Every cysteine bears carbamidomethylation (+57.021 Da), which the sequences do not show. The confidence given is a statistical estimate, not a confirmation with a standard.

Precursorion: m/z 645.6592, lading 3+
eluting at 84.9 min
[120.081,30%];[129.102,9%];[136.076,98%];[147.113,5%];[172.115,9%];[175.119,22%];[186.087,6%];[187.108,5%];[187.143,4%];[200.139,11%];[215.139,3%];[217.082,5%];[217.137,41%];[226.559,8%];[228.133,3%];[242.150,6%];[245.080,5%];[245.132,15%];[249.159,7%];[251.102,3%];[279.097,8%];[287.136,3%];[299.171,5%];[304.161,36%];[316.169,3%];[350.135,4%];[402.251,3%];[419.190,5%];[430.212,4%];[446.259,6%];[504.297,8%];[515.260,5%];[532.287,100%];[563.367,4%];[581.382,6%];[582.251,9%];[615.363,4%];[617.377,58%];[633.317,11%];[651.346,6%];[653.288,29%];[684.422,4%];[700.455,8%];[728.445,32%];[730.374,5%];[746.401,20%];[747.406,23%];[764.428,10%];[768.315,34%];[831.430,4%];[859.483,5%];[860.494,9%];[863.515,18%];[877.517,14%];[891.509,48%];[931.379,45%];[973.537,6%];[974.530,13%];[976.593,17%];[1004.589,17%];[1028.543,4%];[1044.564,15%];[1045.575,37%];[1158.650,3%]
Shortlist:
- LRLPTFYIYDAYDER: near certain, 99%
Modifications: none
Elemental formula: C91H131N21O26
Error: -0.8 ppm
Cleavages seen: 10 of 14
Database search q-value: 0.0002
Source protein: Mismatch repair ATPase (MutS family) (Ferpe_0544, H9UAY9)
Residues: 144-158
Measured neutral mass: 1933.956 Da
Stretches of unproven order: L1-T5
Annotated peaks:
120.081,imm. F
136.076,imm. Y
175.119,y(1)
251.102,YD-CO internal
279.097,YD internal
287.136,y(2)-NH3
304.161,y(2)
350.135,YDA internal
419.190,y(3)
446.259,b(7)^2
563.367,b(5)-H2O
581.382,b(5)
582.251,y(4)
653.288,y(5)
700.455,a(6)
728.445,b(6)
768.315,y(6)
863.515,a(7)
891.509,b(7)
931.379,y(7)
976.593,a(8)
1004.589,b(8)
Probable second peptide in the scan: MIANILSEIER, 2+, precursor 644.85. Ions: b(2) 245.132, b(3) 316.169, b(4) 430.212, y(5) 633.317, y(6) 746.401, y(7) 859.483, y(8) 973.537, y(9) 1044.564

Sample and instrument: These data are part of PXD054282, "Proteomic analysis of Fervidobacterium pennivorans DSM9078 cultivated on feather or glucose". Source species: Fervidobacterium pennivorans DSM 9078. Experimental condition: strain: DSM 9078; genome: CP003260. Enzyme: trypsin. MS/MS acquired on Orbitrap Exploris 480.